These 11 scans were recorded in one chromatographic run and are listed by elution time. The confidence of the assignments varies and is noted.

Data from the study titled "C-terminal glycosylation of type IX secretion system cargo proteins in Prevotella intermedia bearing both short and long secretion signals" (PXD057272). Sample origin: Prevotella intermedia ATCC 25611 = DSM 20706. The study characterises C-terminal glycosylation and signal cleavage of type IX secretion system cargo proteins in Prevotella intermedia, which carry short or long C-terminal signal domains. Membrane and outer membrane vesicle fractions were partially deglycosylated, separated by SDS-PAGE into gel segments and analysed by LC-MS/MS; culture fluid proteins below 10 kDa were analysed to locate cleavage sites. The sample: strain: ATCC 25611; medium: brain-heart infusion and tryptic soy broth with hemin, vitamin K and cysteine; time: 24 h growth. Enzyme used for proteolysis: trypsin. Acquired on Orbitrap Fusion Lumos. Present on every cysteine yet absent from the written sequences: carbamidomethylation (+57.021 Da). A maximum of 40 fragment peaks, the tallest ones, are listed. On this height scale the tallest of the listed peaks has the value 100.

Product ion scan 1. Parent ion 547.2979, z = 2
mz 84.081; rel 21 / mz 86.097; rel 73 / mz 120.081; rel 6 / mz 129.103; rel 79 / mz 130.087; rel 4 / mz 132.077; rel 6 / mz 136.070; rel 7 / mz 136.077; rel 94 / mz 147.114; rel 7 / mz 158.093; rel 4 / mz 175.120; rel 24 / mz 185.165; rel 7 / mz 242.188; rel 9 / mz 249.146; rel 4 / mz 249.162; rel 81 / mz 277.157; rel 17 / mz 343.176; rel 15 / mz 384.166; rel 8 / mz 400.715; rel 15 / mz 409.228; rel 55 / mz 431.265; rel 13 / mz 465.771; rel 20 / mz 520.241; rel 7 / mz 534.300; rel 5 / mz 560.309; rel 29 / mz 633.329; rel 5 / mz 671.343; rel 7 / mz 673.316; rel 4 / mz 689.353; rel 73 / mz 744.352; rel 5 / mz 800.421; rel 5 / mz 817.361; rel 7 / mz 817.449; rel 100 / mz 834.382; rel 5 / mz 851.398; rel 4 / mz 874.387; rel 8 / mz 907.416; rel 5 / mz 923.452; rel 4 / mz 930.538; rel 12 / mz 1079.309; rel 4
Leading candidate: YLKEELE(me)R
Confidence: fairly confident
Fragment assignments:
- immonium K-NH3, 84.081
- immonium L/I, 86.097
- immonium Y, 136.077
- y1-NH3+, 158.093
- y1+, 175.120
- internal-LK, 242.188
- a2+, 249.162
- b2+, 277.157
- y6-NH3++, 400.715
- y6++, 409.228
- y3+, 431.265
- y7++, 465.771
- b4+, 534.300
- y4+, 560.309
- y5-H2O+, 671.343
- y5+, 689.353
- y6-NH3+, 800.421
- y6+, 817.449
- y7+, 930.538

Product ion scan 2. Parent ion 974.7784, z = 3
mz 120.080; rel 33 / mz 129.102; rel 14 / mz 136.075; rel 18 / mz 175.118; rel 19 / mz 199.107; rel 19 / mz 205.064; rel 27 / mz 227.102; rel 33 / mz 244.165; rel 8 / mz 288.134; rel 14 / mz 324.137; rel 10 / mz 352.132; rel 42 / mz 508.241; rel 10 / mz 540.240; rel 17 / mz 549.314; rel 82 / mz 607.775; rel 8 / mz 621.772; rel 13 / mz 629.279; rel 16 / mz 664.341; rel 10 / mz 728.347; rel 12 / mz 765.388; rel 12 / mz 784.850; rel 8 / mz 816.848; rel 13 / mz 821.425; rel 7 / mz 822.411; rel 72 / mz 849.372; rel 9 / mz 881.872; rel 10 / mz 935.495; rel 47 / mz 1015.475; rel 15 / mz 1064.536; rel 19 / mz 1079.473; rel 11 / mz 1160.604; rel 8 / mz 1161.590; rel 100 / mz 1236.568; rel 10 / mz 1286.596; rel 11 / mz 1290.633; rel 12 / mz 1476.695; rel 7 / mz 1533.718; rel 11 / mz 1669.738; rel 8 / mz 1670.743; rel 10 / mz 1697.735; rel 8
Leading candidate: M(ox)GFVGYRHDYFGGEEPEIGTN(deam)GFGLR
Confidence: confident
Fragment assignments:
- immonium F, 120.080
- immonium Y, 136.075
- y1+, 175.118
- internal-EP-CO, 199.107
- b2+, 205.064
- internal-EP, 227.102
- b3-CH4SO+, 288.134
- a3+, 324.137
- b3+, 352.132
- b9++, 540.240
- y5+, 549.314
- b10++, 621.772
- y6+, 664.341
- y7+, 765.388
- b14++, 816.848
- y8+, 822.411
- y9+, 935.495
- b9-CH4SO+, 1015.475
- y10+, 1064.536
- b9+, 1079.473
- y11+, 1161.590
- y22++, 1236.568
- y12+, 1290.633
- y14+, 1476.695
- y15+, 1533.718
- b15-CH4SO+, 1697.735

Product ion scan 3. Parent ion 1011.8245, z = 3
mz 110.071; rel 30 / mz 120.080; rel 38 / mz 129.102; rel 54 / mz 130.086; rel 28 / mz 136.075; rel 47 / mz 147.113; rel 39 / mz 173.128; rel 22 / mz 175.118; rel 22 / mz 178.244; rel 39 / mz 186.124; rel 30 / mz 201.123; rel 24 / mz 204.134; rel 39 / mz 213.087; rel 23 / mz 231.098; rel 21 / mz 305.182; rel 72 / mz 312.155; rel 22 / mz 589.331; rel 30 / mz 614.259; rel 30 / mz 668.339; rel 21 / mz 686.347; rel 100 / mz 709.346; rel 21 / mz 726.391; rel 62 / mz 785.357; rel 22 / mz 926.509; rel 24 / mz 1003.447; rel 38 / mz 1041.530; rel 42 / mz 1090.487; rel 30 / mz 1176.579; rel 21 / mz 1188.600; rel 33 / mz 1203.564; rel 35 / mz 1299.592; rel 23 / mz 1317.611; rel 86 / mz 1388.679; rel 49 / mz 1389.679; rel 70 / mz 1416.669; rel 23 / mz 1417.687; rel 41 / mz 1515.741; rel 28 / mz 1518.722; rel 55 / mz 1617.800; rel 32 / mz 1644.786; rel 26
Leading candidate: ETVAERW(ox)DSINVVESNFDSLHNAVTGK
Confidence: leaning
Fragment assignments:
- immonium H, 110.071
- immonium F, 120.080
- y1-H2O+, 129.102
- y1-NH3+, 130.086
- y1+, 147.113
- internal-TV-CO, 173.128
- y2-H2O+, 186.124
- internal-TV, 201.123
- y2+, 204.134
- b2-H2O+, 213.087
- b2+, 231.098
- y3+, 305.182
- b3-H2O+, 312.155
- y6+, 589.331
- b6-H2O+, 668.339
- b6+, 686.347
- y7+, 726.391
- y9+, 926.509
- b8+, 1003.447
- y10+, 1041.530
- b9+, 1090.487
- y11+, 1188.600
- b10+, 1203.564
- b11-H2O+, 1299.592
- b11+, 1317.611
- a12+, 1388.679
- y13+, 1389.679
- b12+, 1416.669
- b13+, 1515.741
- y14+, 1518.722
- y15+, 1617.800
- b14+, 1644.786

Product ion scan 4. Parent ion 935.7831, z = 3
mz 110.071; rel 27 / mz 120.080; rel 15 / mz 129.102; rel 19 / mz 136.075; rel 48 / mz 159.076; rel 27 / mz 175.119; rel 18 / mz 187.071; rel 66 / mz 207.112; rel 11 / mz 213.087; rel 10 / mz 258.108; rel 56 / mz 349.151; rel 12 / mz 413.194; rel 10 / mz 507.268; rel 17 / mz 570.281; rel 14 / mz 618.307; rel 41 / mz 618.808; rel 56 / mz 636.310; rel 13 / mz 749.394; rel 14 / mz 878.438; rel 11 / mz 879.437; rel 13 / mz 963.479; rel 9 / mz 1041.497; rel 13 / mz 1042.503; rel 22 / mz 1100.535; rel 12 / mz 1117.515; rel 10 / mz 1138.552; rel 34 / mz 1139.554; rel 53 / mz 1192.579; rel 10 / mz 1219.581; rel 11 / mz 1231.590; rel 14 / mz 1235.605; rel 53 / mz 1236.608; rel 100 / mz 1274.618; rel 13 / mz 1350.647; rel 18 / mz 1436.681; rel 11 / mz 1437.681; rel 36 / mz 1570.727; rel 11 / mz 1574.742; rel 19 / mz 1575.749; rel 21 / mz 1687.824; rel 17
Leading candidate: DAAYNAFQ(-nh3)HVIRSNPPYELEFNAR
Confidence: doubtful
Next best: DAAYNAFQHVIRSN(-nh3)PPYELEFNAR - doubtful; DAAYN(-nh3)AFQHVIRSNPPYELEFNAR - doubtful
The doubt is over which residue is modified.
Fragment assignments (top candidate):
- immonium H, 110.071
- immonium F, 120.080
- immonium Y, 136.075
- a2+, 159.076
- y1+, 175.119
- b2+, 187.071
- b3+, 258.108
- internal-AYN, 349.151
- y4+, 507.268
- y10++, 618.307
- y10++ M+1, 618.808
- y5+, 636.310
- y6+, 749.394
- y7+, 878.438
- y8+, 1041.497
- y9+, 1138.552
- y10+, 1235.605
- y21++, 1274.618
- y12+, 1436.681
- b14+, 1570.727
- y13-NH3+, 1575.749

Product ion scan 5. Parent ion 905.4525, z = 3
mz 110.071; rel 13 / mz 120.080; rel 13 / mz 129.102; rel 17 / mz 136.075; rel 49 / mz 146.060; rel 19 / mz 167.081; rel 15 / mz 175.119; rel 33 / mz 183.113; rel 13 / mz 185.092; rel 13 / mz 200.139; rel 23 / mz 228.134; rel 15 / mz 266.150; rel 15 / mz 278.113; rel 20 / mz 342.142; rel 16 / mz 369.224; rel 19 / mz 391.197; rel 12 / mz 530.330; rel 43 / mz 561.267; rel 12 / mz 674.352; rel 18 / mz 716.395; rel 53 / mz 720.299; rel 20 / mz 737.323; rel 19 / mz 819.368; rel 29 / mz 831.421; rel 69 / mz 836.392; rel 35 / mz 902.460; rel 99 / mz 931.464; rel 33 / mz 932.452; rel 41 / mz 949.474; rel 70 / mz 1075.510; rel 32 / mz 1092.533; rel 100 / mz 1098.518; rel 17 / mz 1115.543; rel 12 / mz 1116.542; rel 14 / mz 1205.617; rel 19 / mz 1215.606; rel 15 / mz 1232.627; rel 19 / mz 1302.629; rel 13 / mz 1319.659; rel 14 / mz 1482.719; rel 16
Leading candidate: QVEQDHVIPSVYNLW(kyn)ADADLLER
Confidence: fairly confident
Fragment assignments:
- immonium H, 110.071
- immonium Y, 136.075
- internal-PS-H2O, 167.081
- y1+, 175.119
- internal-PS, 185.092
- a2+, 200.139
- b2+, 228.134
- internal-YN, 278.113
- internal-YNL, 391.197
- y4+, 530.330
- internal-PSVYN, 561.267
- internal-PSVYNL, 674.352
- y6+, 716.395
- b6-NH3+, 720.299
- b6+, 737.323
- b7-NH3+, 819.368
- y7+, 831.421
- b7+, 836.392
- y8+, 902.460
- b8-H2O+, 931.464
- b8-NH3+, 932.452
- b8+, 949.474
- y9-NH3+, 1075.510
- y9+, 1092.533
- b10-NH3+, 1116.542
- y10+, 1205.617
- b11-NH3+, 1215.606
- b11+, 1232.627
- y11-NH3+, 1302.629
- y11+, 1319.659
- y12+, 1482.719

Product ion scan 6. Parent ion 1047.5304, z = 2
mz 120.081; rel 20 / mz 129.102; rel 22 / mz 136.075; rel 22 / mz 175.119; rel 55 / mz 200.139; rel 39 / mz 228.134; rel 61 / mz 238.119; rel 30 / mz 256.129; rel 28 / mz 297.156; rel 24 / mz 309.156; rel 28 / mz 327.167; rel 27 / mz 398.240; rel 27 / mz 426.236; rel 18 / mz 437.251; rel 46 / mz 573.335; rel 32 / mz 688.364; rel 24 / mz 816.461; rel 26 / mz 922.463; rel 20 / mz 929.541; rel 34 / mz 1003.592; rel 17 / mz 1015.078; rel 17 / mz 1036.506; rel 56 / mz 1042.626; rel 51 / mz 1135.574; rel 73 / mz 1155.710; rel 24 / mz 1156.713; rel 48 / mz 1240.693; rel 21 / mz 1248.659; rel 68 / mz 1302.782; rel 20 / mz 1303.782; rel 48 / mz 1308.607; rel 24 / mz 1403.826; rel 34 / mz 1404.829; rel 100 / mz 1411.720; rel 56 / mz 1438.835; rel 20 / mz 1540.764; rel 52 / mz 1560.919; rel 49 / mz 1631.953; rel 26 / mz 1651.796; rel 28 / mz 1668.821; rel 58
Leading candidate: GPTAVQEYIVNE(me)VQDVYR
Confidence: leaning
Next best: GPTAVQEYIVNEVQD(me)VYR - doubtful
The doubt is over which residue is modified.
Fragment assignments (top candidate):
- immonium Y, 136.075
- y1+, 175.119
- a3+, 228.134
- b3-H2O+, 238.119
- b3+, 256.129
- b4-H2O+, 309.156
- b4+, 327.167
- a5+, 398.240
- b5+, 426.236
- y3+, 437.251
- y7+, 922.463
- y8+, 1036.506
- y9+, 1135.574
- y10+, 1248.659
- y11+, 1411.720
- y12+, 1540.764
- y13-NH3+, 1651.796
- y13+, 1668.821

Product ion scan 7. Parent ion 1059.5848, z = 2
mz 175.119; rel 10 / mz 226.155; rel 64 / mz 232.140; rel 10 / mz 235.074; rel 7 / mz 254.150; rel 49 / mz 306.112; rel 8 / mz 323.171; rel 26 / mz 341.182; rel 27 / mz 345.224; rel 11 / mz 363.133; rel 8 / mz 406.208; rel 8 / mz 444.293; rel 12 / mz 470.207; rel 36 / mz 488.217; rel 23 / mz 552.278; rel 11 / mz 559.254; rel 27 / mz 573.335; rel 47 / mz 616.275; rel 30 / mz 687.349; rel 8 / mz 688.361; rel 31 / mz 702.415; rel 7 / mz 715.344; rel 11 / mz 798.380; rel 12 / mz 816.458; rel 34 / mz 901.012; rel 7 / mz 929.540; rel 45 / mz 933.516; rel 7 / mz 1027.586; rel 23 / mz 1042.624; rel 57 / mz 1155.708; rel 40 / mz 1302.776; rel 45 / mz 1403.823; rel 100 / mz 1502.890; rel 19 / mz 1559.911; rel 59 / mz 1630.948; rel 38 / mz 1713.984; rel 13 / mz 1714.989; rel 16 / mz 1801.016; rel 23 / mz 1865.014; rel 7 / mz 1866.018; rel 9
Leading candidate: (+26)-NLSM(ox)AGVTFIIIKDEVLGR
Confidence: fairly confident
Fragment assignments:
- y1+, 175.119
- a2+, 226.155
- y2+, 232.140
- internal-SM(ox), 235.074
- b2+, 254.150
- internal-SM(ox)A, 306.112
- b3-H2O+, 323.171
- b3+, 341.182
- y3+, 345.224
- internal-SM(ox)AG, 363.133
- y4+, 444.293
- b4-H2O+, 470.207
- b4+, 488.217
- b6-CH4SO+, 552.278
- b5+, 559.254
- y5+, 573.335
- b6+, 616.275
- a7+, 687.349
- y6+, 688.361
- y12++, 702.415
- b7+, 715.344
- b8-H2O+, 798.380
- y7+, 816.458
- y8+, 929.540
- prec-CH4SO++, 1027.586
- y9+, 1042.624
- y10+, 1155.708
- y11+, 1302.776
- y12+, 1403.823
- y13+, 1502.890
- y14+, 1559.911
- y15+, 1630.948
- y16-CH4SO+, 1713.984
- y16-CH4SO+ M+1, 1714.989
- y17-CH4SO+, 1801.016
- y17+, 1865.014
- y17+ M+1, 1866.018

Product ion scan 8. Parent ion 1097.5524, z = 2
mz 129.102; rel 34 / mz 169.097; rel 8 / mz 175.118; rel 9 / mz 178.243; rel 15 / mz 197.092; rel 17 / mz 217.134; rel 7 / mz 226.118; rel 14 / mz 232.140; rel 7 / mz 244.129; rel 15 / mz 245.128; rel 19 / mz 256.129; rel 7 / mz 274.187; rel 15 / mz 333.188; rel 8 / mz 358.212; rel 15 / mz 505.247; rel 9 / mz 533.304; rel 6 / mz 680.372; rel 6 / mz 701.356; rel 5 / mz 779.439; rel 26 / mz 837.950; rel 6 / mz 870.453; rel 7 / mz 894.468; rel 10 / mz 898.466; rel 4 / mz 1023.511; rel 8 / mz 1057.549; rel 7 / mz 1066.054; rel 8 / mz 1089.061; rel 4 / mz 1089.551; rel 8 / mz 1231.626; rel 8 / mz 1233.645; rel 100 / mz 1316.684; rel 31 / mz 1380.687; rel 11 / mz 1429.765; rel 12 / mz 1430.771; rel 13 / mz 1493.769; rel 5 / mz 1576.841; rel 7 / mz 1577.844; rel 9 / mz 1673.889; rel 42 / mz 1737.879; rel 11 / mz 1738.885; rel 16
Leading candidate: KILCEGM(ox)QLNLLDCNVTR selected as M+1
Confidence: tentative
Next best: KFHATLAPEFANELETYGR - doubtful
More than one sequence is compatible with the scan.
Fragment assignments (top candidate):
- y1+, 175.118
- y3-NH3+, 358.212
- b6+, 701.356
- b9+, 1089.551
- b11+, 1316.684
- b12+, 1429.765
- b12+ M+1, 1430.771

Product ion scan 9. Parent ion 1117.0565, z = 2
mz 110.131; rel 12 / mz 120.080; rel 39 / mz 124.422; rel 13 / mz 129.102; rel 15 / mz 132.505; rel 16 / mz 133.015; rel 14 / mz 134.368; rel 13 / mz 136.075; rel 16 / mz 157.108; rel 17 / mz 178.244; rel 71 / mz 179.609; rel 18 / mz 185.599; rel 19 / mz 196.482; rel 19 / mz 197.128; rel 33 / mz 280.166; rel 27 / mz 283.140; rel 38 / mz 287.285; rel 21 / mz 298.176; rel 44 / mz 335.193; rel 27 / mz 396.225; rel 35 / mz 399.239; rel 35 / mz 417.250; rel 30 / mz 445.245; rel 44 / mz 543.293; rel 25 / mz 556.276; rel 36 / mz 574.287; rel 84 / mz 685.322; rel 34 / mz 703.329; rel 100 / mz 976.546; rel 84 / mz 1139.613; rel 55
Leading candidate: (+26)-LGTFEEYEVYPANLFVTSK
Confidence: tentative
Fragment assignments:
- immonium F, 120.080
- y1-H2O+, 129.102
- immonium Y, 136.075
- b2+, 197.128
- b3-H2O+, 280.166
- internal-PAN, 283.140
- b3+, 298.176
- y3+, 335.193
- internal-PANL, 396.225
- a4+, 417.250
- b4+, 445.245
- internal-PANLF, 543.293
- b5-H2O+, 556.276
- b5+, 574.287
- b6-H2O+, 685.322
- b6+, 703.329
- y9+, 976.546
- y10+, 1139.613

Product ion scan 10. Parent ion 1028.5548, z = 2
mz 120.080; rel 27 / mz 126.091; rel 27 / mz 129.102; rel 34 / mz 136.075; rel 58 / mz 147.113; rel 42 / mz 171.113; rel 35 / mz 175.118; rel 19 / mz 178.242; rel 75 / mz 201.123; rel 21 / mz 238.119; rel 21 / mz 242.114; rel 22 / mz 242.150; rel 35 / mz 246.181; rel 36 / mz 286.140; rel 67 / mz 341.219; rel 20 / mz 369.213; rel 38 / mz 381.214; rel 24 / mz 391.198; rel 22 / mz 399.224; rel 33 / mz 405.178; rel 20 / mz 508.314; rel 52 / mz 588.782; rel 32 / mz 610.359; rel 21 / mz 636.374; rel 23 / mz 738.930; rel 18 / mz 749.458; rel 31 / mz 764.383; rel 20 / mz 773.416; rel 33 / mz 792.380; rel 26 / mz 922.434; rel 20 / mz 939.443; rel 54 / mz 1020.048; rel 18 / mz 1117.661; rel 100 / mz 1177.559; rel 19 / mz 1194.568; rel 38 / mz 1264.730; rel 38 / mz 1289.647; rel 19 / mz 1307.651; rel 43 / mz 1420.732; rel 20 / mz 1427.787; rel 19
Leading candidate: (ac)-KDITEYFPSAILQYVVK
Confidence: leaning
Fragment assignments:
- immonium F, 120.080
- y1-H2O+, 129.102
- immonium Y, 136.075
- y1+, 147.113
- b1+, 171.113
- internal-LQ, 242.150
- y2+, 246.181
- b2+, 286.140
- internal-PSAI, 369.213
- b3-H2O+, 381.214
- internal-QYV, 391.198
- b3+, 399.224
- y4+, 508.314
- b10-H2O++, 588.782
- internal-PSAILQ, 610.359
- y5+, 636.374
- y6+, 749.458
- a6+, 764.383
- b6+, 792.380
- b7+, 939.443
- prec-NH3++, 1020.048
- y10+, 1117.661
- b10+, 1194.568
- y11+, 1264.730
- b11-H2O+, 1289.647
- b11+, 1307.651
- b12+, 1420.732
- y12+, 1427.787

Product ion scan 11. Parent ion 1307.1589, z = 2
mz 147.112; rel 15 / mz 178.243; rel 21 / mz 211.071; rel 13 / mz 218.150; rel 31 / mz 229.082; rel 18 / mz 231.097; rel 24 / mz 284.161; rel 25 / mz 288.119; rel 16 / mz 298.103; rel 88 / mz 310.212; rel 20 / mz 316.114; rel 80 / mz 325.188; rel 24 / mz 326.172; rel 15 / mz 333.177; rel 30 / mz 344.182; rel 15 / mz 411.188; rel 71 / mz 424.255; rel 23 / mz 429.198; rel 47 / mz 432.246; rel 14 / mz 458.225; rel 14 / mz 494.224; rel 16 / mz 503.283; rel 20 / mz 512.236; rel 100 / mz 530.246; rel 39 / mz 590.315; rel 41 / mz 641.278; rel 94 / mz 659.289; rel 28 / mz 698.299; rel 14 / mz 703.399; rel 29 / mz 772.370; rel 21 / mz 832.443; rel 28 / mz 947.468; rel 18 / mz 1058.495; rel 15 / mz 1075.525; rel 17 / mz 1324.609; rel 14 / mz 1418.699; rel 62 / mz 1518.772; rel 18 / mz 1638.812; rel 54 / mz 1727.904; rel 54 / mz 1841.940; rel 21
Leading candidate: (ac)-DASLTEINPLVITEQDELSAVDAK
Confidence: fairly confident
Fragment assignments:
- y1+, 147.112
- b2-H2O+, 211.071
- y2+, 218.150
- b2+, 229.082
- internal-TE, 231.097
- a3+, 288.119
- b3-H2O+, 298.103
- internal-PLV, 310.212
- b3+, 316.114
- internal-INP, 325.188
- internal-LTE-H2O, 326.172
- y3+, 333.177
- internal-LTE, 344.182
- b4-H2O+, 411.188
- internal-NPLV, 424.255
- b4+, 429.198
- y4+, 432.246
- internal-TEIN, 458.225
- y5+, 503.283
- b5-H2O+, 512.236
- b5+, 530.246
- y6+, 590.315
- b6-H2O+, 641.278
- b6+, 659.289
- y7+, 703.399
- b7+, 772.370
- y8+, 832.443
- y9+, 947.468
- y10-NH3+, 1058.495
- y10+, 1075.525
- y13+, 1418.699
- y16+, 1727.904
- y17+, 1841.940